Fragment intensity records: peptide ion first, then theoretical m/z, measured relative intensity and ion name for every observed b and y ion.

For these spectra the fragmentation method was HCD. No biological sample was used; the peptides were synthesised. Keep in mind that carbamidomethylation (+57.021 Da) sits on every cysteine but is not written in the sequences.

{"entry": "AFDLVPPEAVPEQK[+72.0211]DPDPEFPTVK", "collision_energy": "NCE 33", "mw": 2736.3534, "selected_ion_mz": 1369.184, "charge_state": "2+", "peak_list": [[1698.822, 0.33, "y_14"], [1344.668, 0.04, "y_11"], [1144.552, 0.07, "y_10"], [1096.542, 0.22, "y_19²⁺"], [1029.525, 0.49, "y_9"], [817.445, 0.72, "y_7"], [643.345, 0.03, "b_6"], [591.350, 0.16, "y_5"], [546.292, 0.04, "b_5"], [447.224, 0.24, "b_4"], [444.282, 0.44, "y_4"], [334.140, 1.00, "b_3"], [246.181, 0.03, "y_2"], [219.113, 0.13, "b_2"]]}

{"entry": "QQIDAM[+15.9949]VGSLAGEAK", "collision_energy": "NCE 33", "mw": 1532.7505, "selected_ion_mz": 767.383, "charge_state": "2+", "peak_list": [[1277.641, 0.24, "y_13"], [1164.557, 0.38, "y_12"], [1049.530, 0.21, "y_11"], [978.492, 0.35, "y_10"], [831.457, 0.68, "y_9"], [732.389, 1.00, "y_8"], [588.335, 0.13, "y_6"], [475.251, 0.51, "y_5"], [404.214, 0.40, "y_4"], [338.187, 0.40, "y_7²⁺"], [257.124, 0.52, "b_2"], [218.150, 0.47, "y_2"], [147.113, 0.91, "y_1"]]}

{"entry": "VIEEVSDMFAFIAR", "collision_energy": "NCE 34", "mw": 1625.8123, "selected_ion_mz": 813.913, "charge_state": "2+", "peak_list": [[1527.751, 0.02, "y_13"], [1414.667, 0.48, "y_12"], [1285.625, 0.28, "y_11"], [1156.582, 0.44, "y_10"], [1057.514, 1.00, "y_9"], [970.482, 0.23, "y_8"], [855.455, 0.36, "y_7"], [724.414, 0.22, "y_6"], [577.346, 0.17, "y_5"], [570.313, 0.02, "b_5"], [506.309, 0.12, "y_4"], [471.245, 0.17, "b_4"], [359.240, 0.08, "y_3"], [342.202, 0.15, "b_3"], [246.156, 0.09, "y_2"], [213.160, 0.34, "b_2"], [175.119, 0.13, "y_1"]]}

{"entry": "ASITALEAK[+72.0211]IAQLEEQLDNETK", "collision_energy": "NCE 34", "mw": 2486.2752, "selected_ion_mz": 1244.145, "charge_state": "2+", "peak_list": [[1801.918, 0.23, "y_15"], [1530.765, 0.64, "y_13"], [1417.681, 1.00, "y_12"], [1346.643, 0.35, "y_11"], [1218.585, 0.51, "y_10"], [1105.501, 0.55, "y_9"], [976.458, 0.48, "y_8"], [847.416, 0.41, "y_7"], [757.409, 0.22, "b_8"], [719.357, 0.69, "y_6"], [686.372, 0.30, "b_7"], [606.273, 0.53, "y_5"], [557.329, 0.36, "b_6"], [491.246, 0.64, "y_4"], [444.245, 0.41, "b_5"], [373.208, 0.37, "b_4"], [272.160, 0.33, "b_3"], [248.160, 0.53, "y_2"]]}

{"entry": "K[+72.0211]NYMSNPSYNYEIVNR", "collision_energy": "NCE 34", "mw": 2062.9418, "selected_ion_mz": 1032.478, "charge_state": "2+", "peak_list": [[1749.790, 0.05, "y_14"], [1586.727, 0.09, "y_13"], [1455.686, 0.28, "y_12"], [1368.654, 0.15, "y_11"], [1254.611, 1.00, "y_10"], [1157.559, 0.14, "y_9"], [1070.526, 0.12, "y_8"], [907.463, 0.20, "y_7"], [793.420, 0.11, "y_6"], [630.357, 0.12, "y_5"], [609.270, 0.04, "b_4"], [501.314, 0.22, "y_4"], [478.230, 0.87, "b_3"], [388.230, 0.17, "y_3"], [315.166, 0.95, "b_2"], [289.162, 0.23, "y_2"], [175.119, 0.23, "y_1"]]}

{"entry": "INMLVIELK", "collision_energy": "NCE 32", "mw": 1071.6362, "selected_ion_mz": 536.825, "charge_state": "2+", "peak_list": [[959.559, 0.28, "y_8"], [845.516, 0.25, "y_7"], [813.454, 0.03, "b_7"], [714.476, 0.20, "y_6"], [684.411, 0.01, "b_6"], [601.392, 0.49, "y_5"], [502.324, 0.26, "y_4"], [472.259, 0.04, "b_4"], [423.262, 0.01, "y_7²⁺"], [389.239, 0.11, "y_3"], [359.175, 0.15, "b_3"], [260.197, 1.00, "y_2"], [228.134, 0.59, "b_2"], [147.113, 0.92, "y_1"]]}

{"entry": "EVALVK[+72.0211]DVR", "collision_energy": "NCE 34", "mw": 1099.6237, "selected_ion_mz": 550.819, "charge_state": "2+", "peak_list": [[872.520, 1.00, "y_7"], [801.483, 0.45, "y_6"], [688.399, 0.99, "y_5"], [589.330, 0.72, "y_4"], [413.239, 0.04, "b_4"], [401.245, 0.04, "y_6²⁺"], [389.214, 0.20, "y_3"], [344.703, 0.10, "y_5²⁺"], [300.155, 0.17, "b_3"], [274.187, 0.87, "y_2"], [229.118, 0.56, "b_2"], [175.119, 0.88, "y_1"]]}

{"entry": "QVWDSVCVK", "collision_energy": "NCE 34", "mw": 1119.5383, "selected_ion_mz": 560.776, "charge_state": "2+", "peak_list": [[992.487, 0.06, "y_8"], [893.419, 1.00, "y_7"], [707.339, 0.75, "y_6"], [592.312, 0.64, "y_5"], [505.280, 0.17, "y_4"], [406.212, 0.55, "y_3"], [246.181, 0.21, "y_2"], [228.134, 0.23, "b_2"], [147.113, 0.55, "y_1"]]}

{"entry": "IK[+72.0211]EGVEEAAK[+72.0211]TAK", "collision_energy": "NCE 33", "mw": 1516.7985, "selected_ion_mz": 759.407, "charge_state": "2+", "peak_list": [[1404.722, 0.11, "y_12"], [1204.606, 1.00, "y_11"], [1075.563, 0.66, "y_10"], [1018.542, 0.14, "y_9"], [919.473, 0.64, "y_8"], [790.430, 0.27, "y_7"], [661.388, 0.28, "y_6"], [590.351, 0.20, "y_5"], [519.314, 0.29, "y_4"], [500.271, 0.09, "b_4"], [443.250, 0.21, "b_3"], [429.216, 0.13, "b_7²⁺"], [319.198, 0.25, "y_3"], [314.207, 0.93, "b_2"], [218.150, 0.21, "y_2"], [147.113, 0.19, "y_1"]]}

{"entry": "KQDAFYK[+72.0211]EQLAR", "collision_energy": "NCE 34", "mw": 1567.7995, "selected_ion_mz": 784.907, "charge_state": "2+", "peak_list": [[1440.712, 0.51, "y_11"], [1323.658, 0.04, "b_10"], [1312.653, 1.00, "y_10"], [1197.626, 0.57, "y_9"], [1126.589, 0.57, "y_8"], [979.521, 0.61, "y_7"], [953.473, 0.05, "b_7"], [816.457, 0.35, "y_6"], [720.859, 0.03, "y_11²⁺"], [616.341, 0.23, "y_5"], [590.293, 0.08, "b_5"], [487.299, 0.20, "y_4"], [443.225, 0.05, "b_4"], [372.188, 0.14, "b_3"], [359.240, 0.03, "y_3"], [257.161, 0.13, "b_2"], [246.156, 0.07, "y_2"], [175.119, 0.28, "y_1"]]}

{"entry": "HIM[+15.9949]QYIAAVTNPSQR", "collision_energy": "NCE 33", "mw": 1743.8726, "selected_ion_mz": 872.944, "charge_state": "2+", "peak_list": [[1607.821, 0.05, "y_14"], [1494.737, 0.28, "y_13"], [1347.702, 0.31, "y_12"], [1258.625, 0.04, "b_11"], [1219.643, 0.33, "y_11"], [1056.580, 0.50, "y_10"], [943.496, 0.73, "y_9"], [873.429, 0.62, "b_7"], [872.458, 1.00, "y_8"], [802.392, 0.10, "b_6"], [801.421, 0.18, "y_7"], [702.353, 0.25, "y_6"], [689.308, 0.14, "b_5"], [601.305, 0.06, "y_5"], [526.244, 0.11, "b_4"], [487.262, 0.21, "y_4"], [398.186, 0.07, "b_3"], [303.178, 0.04, "y_2"], [251.150, 0.71, "b_2"], [175.119, 0.18, "y_1"]]}

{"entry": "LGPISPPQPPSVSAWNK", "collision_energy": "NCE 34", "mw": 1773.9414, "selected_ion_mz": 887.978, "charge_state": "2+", "peak_list": [[1394.706, 0.11, "y_13"], [1307.674, 0.56, "y_12"], [1210.621, 0.17, "y_11"], [985.510, 0.75, "y_9"], [888.457, 0.36, "y_8"], [654.341, 0.36, "y_12²⁺"], [605.304, 0.07, "y_5"], [468.282, 0.06, "b_5"], [447.235, 0.05, "y_3"], [268.166, 0.15, "b_3"], [261.156, 0.09, "y_2"], [171.113, 0.30, "b_2"], [147.113, 1.00, "y_1"]]}

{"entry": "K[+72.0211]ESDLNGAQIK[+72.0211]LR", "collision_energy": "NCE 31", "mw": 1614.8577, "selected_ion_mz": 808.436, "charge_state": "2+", "peak_list": [[1415.749, 0.01, "y_12"], [1328.669, 0.02, "b_11"], [1128.553, 0.02, "b_10"], [887.411, 0.02, "b_8"], [857.520, 0.58, "y_7"], [800.499, 0.37, "y_6"], [759.352, 0.08, "b_6"], [729.462, 0.35, "y_5"], [708.378, 0.10, "y_12²⁺"], [645.309, 0.11, "b_5"], [601.403, 0.16, "y_4"], [532.225, 0.39, "b_4"], [508.238, 0.12, "b_9²⁺"], [488.319, 0.29, "y_3"], [486.285, 0.04, "y_8²⁺"], [444.209, 0.05, "b_8²⁺"], [417.198, 0.51, "b_3"], [330.166, 0.99, "b_2"], [288.203, 0.13, "y_2"], [175.119, 1.00, "y_1"]]}

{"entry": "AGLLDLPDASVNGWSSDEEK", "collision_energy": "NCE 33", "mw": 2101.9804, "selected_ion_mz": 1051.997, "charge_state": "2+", "peak_list": [[1748.761, 0.05, "y_16"], [1633.734, 0.12, "y_15"], [1520.650, 1.00, "y_14"], [1423.597, 0.09, "y_13"], [1308.570, 0.22, "y_12"], [1237.533, 0.21, "y_11"], [1150.501, 0.13, "y_10"], [1051.433, 0.43, "y_9"], [937.390, 0.26, "y_8"], [880.368, 0.08, "y_7"], [817.371, 0.06, "y_15²⁺"], [760.829, 0.05, "y_14²⁺"], [694.289, 0.32, "y_6"], [607.257, 0.09, "y_5"], [583.345, 0.06, "b_6"], [520.225, 0.05, "y_4"], [470.261, 0.44, "b_5"], [405.198, 0.05, "y_3"], [355.234, 0.13, "b_4"], [276.155, 0.10, "y_2"], [242.150, 0.43, "b_3"], [147.113, 0.20, "y_1"]]}